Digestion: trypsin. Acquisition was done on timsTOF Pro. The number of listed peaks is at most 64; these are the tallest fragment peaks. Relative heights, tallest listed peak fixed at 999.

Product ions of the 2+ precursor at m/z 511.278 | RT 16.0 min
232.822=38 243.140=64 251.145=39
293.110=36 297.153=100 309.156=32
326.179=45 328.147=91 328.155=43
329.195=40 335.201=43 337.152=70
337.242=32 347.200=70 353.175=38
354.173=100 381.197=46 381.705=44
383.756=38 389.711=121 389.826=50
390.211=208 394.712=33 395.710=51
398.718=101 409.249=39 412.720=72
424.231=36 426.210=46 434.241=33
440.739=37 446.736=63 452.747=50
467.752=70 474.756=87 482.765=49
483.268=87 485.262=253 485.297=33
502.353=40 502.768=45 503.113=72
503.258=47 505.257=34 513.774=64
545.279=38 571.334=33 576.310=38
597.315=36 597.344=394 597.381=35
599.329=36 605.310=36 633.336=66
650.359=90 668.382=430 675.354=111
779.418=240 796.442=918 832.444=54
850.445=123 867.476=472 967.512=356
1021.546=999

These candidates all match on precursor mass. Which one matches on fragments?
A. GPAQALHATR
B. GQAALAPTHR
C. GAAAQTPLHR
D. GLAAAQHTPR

Candidate A. How many b and y ions does each candidate match? 11 for A, 3 for B, 2 for C and 2 for D.

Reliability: near certain, 99%
Peak annotations:
1021.546 precursor
796.442 y(7)
867.476 y(8)
668.382 y(6)
597.344 y(5)
779.418 y(7)-17
390.211 y(7)-17^2
850.445 y(8)-17
389.711 y(7)-18^2
675.354 b(7)
398.718 y(7)^2
297.153 int. PAQ
354.173 b(4)
650.359 y(6)-18
337.152 b(4)-17
347.200 y(3)
482.765 y(9)^2
326.179 y(6)-17^2
502.768 precursor-17^2
329.195 y(3)-18
424.231 b(9)^2
434.241 y(8)^2